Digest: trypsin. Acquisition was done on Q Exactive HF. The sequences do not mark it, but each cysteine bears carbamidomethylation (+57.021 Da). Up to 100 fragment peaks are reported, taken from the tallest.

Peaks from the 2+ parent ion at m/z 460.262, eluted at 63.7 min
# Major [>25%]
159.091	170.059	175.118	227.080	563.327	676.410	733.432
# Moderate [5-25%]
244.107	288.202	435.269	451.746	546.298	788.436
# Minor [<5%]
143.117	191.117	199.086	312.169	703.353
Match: WGLQFLR, probability 0.99
Modified residues: none
Theoretical neutral mass: 918.5076 Da
Explained intensity: 74%
Backbone bonds with an ion: 6 of 6
Neutral mass: 918.509 Da
Residues whose order the peaks leave open: none
Fragment assignments: {"175.12": "y1", "288.20": "y2", "435.27": "y3", "563.33": "y4", "676.41": "y5", "733.43": "y6", "244.11": "b2", "546.30": "y4-NH3", "451.75": "precursor-NH3²⁺", "159.09": "immonium W"}